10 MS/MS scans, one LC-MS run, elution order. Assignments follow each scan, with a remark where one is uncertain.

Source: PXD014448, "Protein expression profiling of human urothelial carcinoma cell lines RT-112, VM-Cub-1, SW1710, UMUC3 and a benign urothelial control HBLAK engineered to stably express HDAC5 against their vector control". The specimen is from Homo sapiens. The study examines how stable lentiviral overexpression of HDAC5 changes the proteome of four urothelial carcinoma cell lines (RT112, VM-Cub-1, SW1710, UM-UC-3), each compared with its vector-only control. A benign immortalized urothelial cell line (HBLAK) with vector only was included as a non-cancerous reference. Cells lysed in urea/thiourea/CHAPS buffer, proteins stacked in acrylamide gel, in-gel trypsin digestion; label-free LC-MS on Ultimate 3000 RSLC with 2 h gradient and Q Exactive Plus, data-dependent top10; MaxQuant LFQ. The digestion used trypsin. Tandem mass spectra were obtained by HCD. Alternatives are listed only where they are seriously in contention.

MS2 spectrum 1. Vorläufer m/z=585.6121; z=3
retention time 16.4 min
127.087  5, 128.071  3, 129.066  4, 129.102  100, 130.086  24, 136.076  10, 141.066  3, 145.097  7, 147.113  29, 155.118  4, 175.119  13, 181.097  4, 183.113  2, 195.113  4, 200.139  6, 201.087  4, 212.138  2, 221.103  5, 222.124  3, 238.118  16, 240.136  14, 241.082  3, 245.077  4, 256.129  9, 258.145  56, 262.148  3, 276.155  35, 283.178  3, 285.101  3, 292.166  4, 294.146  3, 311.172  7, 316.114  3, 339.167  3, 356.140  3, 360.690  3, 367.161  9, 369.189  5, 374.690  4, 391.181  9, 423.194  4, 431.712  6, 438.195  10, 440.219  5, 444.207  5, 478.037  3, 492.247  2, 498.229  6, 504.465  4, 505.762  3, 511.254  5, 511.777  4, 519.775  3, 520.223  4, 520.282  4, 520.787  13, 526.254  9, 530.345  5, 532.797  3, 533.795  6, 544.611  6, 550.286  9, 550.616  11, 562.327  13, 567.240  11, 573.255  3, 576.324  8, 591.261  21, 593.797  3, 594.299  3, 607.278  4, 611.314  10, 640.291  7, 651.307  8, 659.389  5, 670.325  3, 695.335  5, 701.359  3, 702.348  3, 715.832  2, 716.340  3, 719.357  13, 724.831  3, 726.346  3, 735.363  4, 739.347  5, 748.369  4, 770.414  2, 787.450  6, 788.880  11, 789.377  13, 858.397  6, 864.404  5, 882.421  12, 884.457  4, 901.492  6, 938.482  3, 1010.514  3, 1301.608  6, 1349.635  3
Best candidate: not identified
Observed mass: 1753.814 Da

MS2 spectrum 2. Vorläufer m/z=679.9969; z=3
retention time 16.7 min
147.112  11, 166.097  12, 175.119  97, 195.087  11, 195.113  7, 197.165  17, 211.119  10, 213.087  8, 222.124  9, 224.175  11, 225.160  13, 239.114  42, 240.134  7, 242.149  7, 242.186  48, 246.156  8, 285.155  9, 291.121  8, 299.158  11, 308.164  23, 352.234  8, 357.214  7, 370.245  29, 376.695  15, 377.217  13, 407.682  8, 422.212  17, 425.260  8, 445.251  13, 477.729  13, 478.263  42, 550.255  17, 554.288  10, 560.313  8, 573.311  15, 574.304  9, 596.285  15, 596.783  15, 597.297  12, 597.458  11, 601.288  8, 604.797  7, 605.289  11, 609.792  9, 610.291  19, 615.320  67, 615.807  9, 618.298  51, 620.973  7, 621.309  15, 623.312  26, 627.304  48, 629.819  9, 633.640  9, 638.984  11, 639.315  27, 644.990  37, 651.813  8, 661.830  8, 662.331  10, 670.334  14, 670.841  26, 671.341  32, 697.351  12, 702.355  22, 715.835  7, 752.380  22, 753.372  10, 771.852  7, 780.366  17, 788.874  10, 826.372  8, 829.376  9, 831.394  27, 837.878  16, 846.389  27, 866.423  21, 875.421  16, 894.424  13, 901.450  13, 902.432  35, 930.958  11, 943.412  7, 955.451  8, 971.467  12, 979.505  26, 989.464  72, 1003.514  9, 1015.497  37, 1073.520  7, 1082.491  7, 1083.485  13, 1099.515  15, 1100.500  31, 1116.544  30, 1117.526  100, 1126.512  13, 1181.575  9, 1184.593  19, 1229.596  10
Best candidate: KLDQEM[+57.0215]EQLNHHTTTR, possible or KLDQE[+57.0215]MEQLNHHTTTR, unlikely
Observed mass: 2036.969 Da
Peak labels (top candidate): 175.119 is y1 | 615.320 is y5 | 242.186 is b2 | 478.263 is y4 | 831.394 is b13^2+ | 979.505 is y8 | 308.164 is y5^2+ | 752.380 is y6 | 866.423 is y7 | 610.291 is y10-NH3^2+ | 376.695 is y6^2+ | 225.160 is b2-NH3 | 377.217 is y3 | 224.175 is b2-H2O | 299.158 is y5-H2O^2+ | 554.288 is y9^2+ | 955.451 is y15^2+ | 357.214 is b3 | 771.852 is b12-H2O^2+

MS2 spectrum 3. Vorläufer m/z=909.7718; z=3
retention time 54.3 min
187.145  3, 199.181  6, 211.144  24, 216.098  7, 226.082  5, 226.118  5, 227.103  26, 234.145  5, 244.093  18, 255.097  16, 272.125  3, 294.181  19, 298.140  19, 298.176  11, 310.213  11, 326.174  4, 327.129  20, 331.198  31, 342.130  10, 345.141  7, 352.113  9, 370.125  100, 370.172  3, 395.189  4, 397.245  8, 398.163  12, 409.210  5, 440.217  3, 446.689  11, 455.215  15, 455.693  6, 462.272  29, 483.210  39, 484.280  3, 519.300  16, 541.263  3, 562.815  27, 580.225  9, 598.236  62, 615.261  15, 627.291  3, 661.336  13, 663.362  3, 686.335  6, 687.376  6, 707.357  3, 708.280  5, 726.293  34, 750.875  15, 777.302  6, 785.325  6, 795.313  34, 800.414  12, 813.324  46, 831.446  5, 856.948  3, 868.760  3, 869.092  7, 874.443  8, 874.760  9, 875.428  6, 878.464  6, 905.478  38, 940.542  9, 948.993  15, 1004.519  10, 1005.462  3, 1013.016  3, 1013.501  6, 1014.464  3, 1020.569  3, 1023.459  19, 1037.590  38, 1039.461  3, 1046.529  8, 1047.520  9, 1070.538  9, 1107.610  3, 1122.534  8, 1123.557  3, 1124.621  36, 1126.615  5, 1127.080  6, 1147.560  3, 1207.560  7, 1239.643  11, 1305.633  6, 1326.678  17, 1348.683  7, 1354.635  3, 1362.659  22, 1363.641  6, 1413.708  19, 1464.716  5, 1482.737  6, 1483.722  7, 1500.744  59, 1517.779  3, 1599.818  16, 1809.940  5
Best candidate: unidentified
Observed mass: 2726.294 Da

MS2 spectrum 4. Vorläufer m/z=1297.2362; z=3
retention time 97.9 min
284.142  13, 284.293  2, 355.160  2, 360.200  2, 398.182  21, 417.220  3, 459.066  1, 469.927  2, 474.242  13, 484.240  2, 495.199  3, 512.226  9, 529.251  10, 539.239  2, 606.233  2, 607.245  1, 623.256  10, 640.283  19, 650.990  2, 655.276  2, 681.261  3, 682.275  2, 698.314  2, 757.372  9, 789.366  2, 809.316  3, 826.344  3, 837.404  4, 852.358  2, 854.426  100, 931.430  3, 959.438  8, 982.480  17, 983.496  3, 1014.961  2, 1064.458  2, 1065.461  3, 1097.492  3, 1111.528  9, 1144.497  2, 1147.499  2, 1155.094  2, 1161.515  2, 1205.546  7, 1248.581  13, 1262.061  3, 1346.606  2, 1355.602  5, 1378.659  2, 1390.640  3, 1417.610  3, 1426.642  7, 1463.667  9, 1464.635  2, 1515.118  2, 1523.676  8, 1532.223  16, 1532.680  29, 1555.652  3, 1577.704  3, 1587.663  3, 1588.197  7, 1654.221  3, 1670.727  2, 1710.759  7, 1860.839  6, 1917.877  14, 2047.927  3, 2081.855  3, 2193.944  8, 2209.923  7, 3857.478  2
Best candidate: DAPWNNQPDAAWN[+0.9840]SQFEGPWNSQHEQPPWGGGQR, likely or DAPWNNQPDAAWNSQ[+0.9840]FEGPWNSQHEQPPWGGGQR, unlikely
Protein match: Calcium homeostasis endoplasmic reticulum protein (CHERP, Q8IWX8)
Location: 477-510
Observed mass: 3888.687 Da
Peak labels (top candidate): 854.426 is y8 | 1532.680 is y27^2+ | 398.182 is internal PWN | 640.283 is internal PWNNQ | 982.480 is y9 | 1917.877 is y17 | 474.242 is y5 | 1248.581 is y11 | 1111.528 is y10 | 757.372 is y7 | 512.226 is internal PWNN | 1463.667 is y13 | 1523.676 is y27-H2O^2+ | 959.438 is y17^2+ | 2193.944 is y19 | 1588.197 is y28-NH3^2+ | 1426.642 is y25^2+ | 1710.759 is y30^2+ | 1860.839 is y16 | 1355.602 is y23^2+ | 837.404 is y8-NH3 | 1577.704 is y14 | 809.316 is b7-NH3 | 417.220 is y4 | 681.261 is b6-NH3 | 1417.610 is y25-H2O^2+ | 1097.492 is y19^2+ | 826.344 is b7 | 789.366 is y14^2+ | 1346.606 is y23-H2O^2+ | 1161.515 is y20^2+ | 360.200 is y3 | 1014.961 is y18-H2O^2+ | 355.160 is internal EQP

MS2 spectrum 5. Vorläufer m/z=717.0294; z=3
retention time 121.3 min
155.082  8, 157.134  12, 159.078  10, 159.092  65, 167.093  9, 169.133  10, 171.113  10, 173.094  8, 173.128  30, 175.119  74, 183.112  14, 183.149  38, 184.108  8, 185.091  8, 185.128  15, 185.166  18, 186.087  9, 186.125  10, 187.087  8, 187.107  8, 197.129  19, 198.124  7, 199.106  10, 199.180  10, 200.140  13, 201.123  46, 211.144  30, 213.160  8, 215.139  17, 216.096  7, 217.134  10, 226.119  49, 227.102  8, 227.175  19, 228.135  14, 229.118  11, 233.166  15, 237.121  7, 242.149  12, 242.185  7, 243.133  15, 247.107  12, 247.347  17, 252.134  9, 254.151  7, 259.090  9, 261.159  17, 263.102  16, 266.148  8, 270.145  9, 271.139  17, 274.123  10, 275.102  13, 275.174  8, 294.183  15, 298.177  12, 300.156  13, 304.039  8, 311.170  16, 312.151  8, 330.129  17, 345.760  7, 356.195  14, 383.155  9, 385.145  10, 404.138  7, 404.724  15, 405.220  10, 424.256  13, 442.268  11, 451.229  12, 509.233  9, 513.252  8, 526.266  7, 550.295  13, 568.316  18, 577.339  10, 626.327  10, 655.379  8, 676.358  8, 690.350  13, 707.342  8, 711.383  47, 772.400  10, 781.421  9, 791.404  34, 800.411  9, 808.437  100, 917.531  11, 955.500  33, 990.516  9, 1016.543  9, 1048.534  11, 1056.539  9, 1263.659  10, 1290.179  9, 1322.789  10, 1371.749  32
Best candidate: IC[+57.0215]WGLGIEYTFPPLYYR picked at isotope +1, probable
Elemental formula: C105H146N22O25S
Share of listed intensity explained: 29%
Protein match: Small ribosomal subunit protein uS15m (MRPS15, P82914)
Location: 181-197
Observed mass: 2148.066 Da (M+1 peak)
Stretches of unproven order: I1-C2, W3-I7, E8-T10, P13-Y16
Peak labels: 808.437 is y6 | 175.119 is y1 | 159.092 is Imm-W | 711.383 is y5 | 791.404 is y6-NH3 | 955.500 is y7 | 404.724 is y6^2+ | 356.195 is y5^2+ | 228.135 is internal GLG | 300.156 is internal GIE | 274.123 is b2 | 800.411 is b7 | 404.138 is internal C[+57.0215]WG

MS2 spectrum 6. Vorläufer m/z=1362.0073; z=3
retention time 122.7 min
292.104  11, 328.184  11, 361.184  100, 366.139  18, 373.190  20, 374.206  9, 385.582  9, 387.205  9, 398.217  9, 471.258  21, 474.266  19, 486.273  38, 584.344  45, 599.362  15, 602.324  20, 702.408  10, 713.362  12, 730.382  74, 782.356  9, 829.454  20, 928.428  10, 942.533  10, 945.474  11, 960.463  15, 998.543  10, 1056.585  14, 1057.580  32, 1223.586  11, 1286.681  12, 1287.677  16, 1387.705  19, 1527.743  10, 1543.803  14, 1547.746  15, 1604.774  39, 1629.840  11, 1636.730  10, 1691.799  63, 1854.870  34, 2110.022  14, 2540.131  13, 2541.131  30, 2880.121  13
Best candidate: VC[+57.0215]LLIC[+57.0215]NSPPYLLPAVESTTYSGC[+57.0215]TTENLVQQIGER picked at isotope +1, confident
Elemental formula: C176H284N46O59S3
Share of listed intensity explained: 76%
Protein match: Mediator of RNA polymerase II transcription subunit 25 (MED25, Q71SY5)
Location: 141-176
Observed mass: 4083.000 Da (M+1 peak)
Stretches of unproven order: V1-L3, C6-S8, P9-L13, P14-T20, T26-E27, G34-R36
Peak labels: 361.184 is y3 | 730.382 is y6 | 1691.799 is y15 | 584.344 is internal PPYLL | 1604.774 is y14 | 486.273 is b4 | 1854.870 is y16 | 1057.580 is y9 isotope | 471.258 is internal PPYL | 602.324 is y5 | 373.190 is b3 | 829.454 is y7 | 474.266 is y4 | 1387.705 is y12 | 1287.677 is y11 isotope | 1547.746 is y13 | 960.463 is b8 | 599.362 is b5 | 1543.803 is b13 | 1056.585 is y9 | 713.362 is y6-NH3 | 1286.681 is y11 | 942.533 is y8 | 387.205 is internal C[+57.0215]LL | 374.206 is internal PYL

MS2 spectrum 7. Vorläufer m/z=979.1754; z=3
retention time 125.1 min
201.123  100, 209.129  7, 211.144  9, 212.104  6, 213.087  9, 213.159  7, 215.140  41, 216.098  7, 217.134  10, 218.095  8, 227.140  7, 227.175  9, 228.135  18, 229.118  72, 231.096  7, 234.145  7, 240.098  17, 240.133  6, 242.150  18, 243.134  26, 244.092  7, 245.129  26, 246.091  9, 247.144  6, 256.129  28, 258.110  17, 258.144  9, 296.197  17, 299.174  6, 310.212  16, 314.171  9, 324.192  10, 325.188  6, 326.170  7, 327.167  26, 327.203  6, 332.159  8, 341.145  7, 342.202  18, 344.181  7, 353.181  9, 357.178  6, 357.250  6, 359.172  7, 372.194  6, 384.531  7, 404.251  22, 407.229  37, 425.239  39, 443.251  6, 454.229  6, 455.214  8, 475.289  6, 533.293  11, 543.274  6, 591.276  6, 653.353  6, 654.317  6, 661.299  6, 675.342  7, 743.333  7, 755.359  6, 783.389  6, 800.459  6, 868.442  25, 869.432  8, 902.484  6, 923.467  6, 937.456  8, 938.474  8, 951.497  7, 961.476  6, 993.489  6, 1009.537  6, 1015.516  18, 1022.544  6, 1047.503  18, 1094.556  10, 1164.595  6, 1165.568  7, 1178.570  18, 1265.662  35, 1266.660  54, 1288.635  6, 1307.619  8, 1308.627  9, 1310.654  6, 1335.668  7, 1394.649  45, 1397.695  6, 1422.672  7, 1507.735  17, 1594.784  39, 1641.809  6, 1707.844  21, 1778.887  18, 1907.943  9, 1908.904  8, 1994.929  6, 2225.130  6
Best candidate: EVLTLQETLEALSLSEYFSTFEKEK picked at isotope +1, confident
Elemental formula: C133H208N28O46
Share of listed intensity explained: 38%
Protein match: SEC23-interacting protein (SEC23IP, Q9Y6Y8)
Location: 645-669
Observed mass: 2934.504 Da (M+1 peak)
Stretches of unproven order: E1-V2, L5-L9, L12-S13, S19-F21, K23-K25
Peak labels: 201.123 is a2 | 229.118 is b2 | 1394.649 is y11 | 425.239 is b4-H2O | 868.442 is y7 | 404.251 is y3 | 1707.844 is y14 | 1178.570 is y9 | 342.202 is b3 | 1015.516 is y8 | 1778.887 is y15 | 1507.735 is y12 | 533.293 is y4 | 324.192 is b3-H2O | 1308.627 is y10 isotope | 314.171 is internal LEA | 1907.943 is y16 | 258.144 is y2-H2O | 1307.619 is y10 | 326.170 is internal ETL-H2O | 344.181 is internal ETL | 1288.635 is y22-NH3^2+ | 654.317 is y10^2+ | 443.251 is b4

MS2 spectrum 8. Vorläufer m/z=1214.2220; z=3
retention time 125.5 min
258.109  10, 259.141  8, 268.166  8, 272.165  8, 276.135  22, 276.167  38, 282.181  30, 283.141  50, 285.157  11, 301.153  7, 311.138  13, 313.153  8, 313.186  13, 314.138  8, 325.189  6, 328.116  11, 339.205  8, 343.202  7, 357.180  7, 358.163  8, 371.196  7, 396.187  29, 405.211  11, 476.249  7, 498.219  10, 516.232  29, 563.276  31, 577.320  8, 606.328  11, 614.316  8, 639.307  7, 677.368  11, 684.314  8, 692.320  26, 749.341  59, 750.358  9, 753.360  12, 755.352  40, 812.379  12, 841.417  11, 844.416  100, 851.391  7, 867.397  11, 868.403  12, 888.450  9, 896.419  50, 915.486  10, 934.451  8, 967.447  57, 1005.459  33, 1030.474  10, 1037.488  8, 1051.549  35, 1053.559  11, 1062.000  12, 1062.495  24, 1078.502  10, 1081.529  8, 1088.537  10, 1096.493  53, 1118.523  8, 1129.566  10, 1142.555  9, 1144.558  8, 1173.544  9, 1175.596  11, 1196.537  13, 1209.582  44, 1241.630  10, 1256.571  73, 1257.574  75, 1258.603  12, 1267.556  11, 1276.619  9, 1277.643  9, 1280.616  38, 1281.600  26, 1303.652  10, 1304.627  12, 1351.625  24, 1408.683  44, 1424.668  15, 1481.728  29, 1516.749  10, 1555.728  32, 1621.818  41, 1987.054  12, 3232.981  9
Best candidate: ALSDEPAAGGPEEEAEDETLAFGAALEAFGESAETR picked at isotope +3, confident
Elemental formula: C154H233N39O63
Share of listed intensity explained: 42%
Protein match: Tubulin-specific chaperone D (TBCD, Q9BTW9)
Location: 2-37
Observed mass: 3639.644 Da (M+3 peak)
Stretches of unproven order: A1-S3, D4-E5, P6-A7, G10-A21, T35-R36
Peak labels: 749.341 is y7 | 967.447 is y9 | 1096.493 is y10 | 283.141 is internal AGGP | 896.419 is y8 | 1209.582 is y11 | 1408.683 is y14 | 755.352 is b8 | 1280.616 is y12 | 276.167 is y2 | 1555.728 is y15 | 563.276 is y5 | 516.232 is b5 | 692.320 is y6 | 1351.625 is y13 | 276.135 is internal AFG | 313.186 is internal GAAL | 812.379 is b9 | 405.211 is y3 | 498.219 is b5-H2O | 684.314 is b7 | 272.165 is b3 | 259.141 is y2-NH3 | 476.249 is y4 | 851.391 is b10-H2O

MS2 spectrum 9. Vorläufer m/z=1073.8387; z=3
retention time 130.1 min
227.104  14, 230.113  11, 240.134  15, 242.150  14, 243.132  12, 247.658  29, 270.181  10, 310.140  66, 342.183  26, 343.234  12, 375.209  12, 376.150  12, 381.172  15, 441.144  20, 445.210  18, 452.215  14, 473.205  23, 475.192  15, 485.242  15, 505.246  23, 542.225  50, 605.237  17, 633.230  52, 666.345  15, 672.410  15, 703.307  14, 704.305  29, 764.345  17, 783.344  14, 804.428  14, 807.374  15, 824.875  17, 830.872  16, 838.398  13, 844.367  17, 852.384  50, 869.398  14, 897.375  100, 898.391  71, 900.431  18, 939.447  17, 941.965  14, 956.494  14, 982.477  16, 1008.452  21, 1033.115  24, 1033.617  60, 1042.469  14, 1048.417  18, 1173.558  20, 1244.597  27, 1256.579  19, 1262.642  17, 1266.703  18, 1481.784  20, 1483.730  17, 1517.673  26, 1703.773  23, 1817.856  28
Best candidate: LLGWTHC[+57.0215]ASFTENWLPIMYPPDYC[+57.0215]VF picked at isotope +2, possible
Observed mass: 3218.494 Da (M+2 peak)
Peak labels: 897.375 is y7 | 310.140 is internal PPD | 633.230 is internal PPDYC[+57.0215] | 852.384 is b14^2+ | 342.183 is internal PIM | 1517.673 is b13 | 505.246 is internal PIMY | 1703.773 is b14 | 473.205 is internal YPPD | 1008.452 is b9-H2O | 1173.558 is b10 | 1256.579 is b11-H2O | 900.431 is b15-NH3^2+ | 939.447 is b8 | 376.150 is internal PDY

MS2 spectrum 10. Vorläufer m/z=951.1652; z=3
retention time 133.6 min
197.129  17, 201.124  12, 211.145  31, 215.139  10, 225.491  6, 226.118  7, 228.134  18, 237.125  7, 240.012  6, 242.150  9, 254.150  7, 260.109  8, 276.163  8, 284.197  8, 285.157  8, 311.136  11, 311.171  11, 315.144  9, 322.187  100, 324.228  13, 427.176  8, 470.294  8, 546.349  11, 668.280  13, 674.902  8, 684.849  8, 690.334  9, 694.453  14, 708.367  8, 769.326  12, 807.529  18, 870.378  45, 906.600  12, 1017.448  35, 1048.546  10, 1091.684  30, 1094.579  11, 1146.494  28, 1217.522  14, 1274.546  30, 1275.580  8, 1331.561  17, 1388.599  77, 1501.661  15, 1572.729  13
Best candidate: LPLISVALVQGWALGGGAEFTTAC[+57.0215]DFR picked at isotope +2, confident
Elemental formula: C130H201N33O37S
Share of listed intensity explained: 77%
Protein match: Ethylmalonyl-CoA decarboxylase (ECHDC1, Q9NTX5)
Location: 146-172
Observed mass: 2850.474 Da (M+2 peak)
Stretches of unproven order: L1-P2, I4-A7, Q10-G11, A23-D25, F26-R27
Peak labels: 322.187 is y2 | 1388.599 is y13 | 870.378 is y7 | 1017.448 is y8 | 211.145 is b2 | 1091.684 is b11 | 1274.546 is y11 | 1146.494 is y9 | 228.134 is internal VQ | 807.529 is b8 | 1331.561 is y12 | 1501.661 is y14 | 1217.522 is y10 | 694.453 is b7 | 1572.729 is y15 | 668.280 is y5 | 324.228 is b3 | 201.124 is internal IS | 906.600 is b9 | 769.326 is y6 | 242.150 is internal ALG | 315.144 is internal GWA | 427.176 is y7-NH3^2+ | 284.197 is internal VAL | 285.157 is internal VQG